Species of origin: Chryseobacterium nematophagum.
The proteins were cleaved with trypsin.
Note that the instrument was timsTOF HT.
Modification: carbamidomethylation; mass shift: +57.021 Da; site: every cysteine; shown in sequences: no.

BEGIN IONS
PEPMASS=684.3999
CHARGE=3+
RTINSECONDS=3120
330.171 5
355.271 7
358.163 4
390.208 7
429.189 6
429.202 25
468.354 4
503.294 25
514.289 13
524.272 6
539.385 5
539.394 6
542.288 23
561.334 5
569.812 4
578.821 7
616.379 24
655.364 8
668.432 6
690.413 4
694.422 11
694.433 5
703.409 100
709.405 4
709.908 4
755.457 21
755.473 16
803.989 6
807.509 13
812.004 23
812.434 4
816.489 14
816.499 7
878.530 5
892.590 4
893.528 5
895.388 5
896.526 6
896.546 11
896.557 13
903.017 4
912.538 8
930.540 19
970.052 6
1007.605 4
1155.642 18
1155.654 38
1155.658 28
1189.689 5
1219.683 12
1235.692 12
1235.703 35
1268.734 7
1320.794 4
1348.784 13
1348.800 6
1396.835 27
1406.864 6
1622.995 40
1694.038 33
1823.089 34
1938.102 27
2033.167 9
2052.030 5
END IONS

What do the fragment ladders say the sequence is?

The neutral mass of the precursor (m/z 684.3999, 3+) is 2050.178 Da.

y series from the C-terminal end, starting value H2O + H+ (19.018):
y? 390.208: +371.190 = a gap of unknown composition
y? 503.294: +113.086 = L/I
y? 616.379: +113.085 = L/I
y? 703.409: +87.030 = S
y? 816.489: +113.080 = L/I
y? 930.540: +114.051 = N
y? 1155.642: +225.102 = tentatively P + Q, order unknown
y? 1268.734: +113.092 = L/I
y? 1396.835: +128.101 = K
y? 1622.995: +226.160 = perhaps L/I + L/I
y? 1694.038: +71.043 = A
y? 1823.089: +129.051 = E
y? 1938.102: +115.013 = D
MH+ exceeds the last y ion by 113.08, corresponding to L/I

From the N-terminus, the b series, with one proton (1.007) as its origin:
b? 358.163: +357.156 = a gap of unknown composition
b? 429.202: +71.039 = A
b? 542.288: +113.086 = L/I
b? 655.364: +113.076 = L/I
b? 896.546: +241.182 = tentatively K + L/I, order unknown
b? 1235.703: +339.157 = a gap of unknown composition
b? 1348.784: +113.081 = L/I

Result: LDEALLKL[225.102 Da]NLSLL[371.190 Da], incomplete where a mass is shown. Read L as L or I.

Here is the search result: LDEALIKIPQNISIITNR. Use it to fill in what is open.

PQ accounts for the 225.102 gap (calc. 225.111).
TNR accounts for the 371.190 gap (calc. 371.192).
Total: 2050.179 Da calculated, 2050.178 Da from the precursor.

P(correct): 0.99
Ion assignments: 330.171 a_3, 355.271 LIK internal, 358.163 b_3, 390.208 y_3, 429.202 b_4, 468.354 LIKI internal, 503.294 y_4, 514.289 a_5, 524.272 b_5-H2O, 542.288 b_5, 561.334 b_10^2+, 569.812 y_10-NH3^2+, 616.379 y_5, 655.364 b_6, 690.413 y_12-NH3^2+, 703.409 y_6, 709.405 b_13-H2O^2+, 709.908 b_13-NH3^2+, 755.457 y_13^2+, 812.004 y_14^2+, 816.489 y_7, 878.530 b_8-H2O, 896.546 b_8, 912.538 y_8-H2O, 930.540 y_8, 1155.642 y_10, 1235.703 b_11, 1268.734 y_11, 1320.794 a_12, 1348.784 b_12, 1396.835 y_12, 1622.995 y_14, 1694.038 y_15, 1823.089 y_16, 1938.102 y_17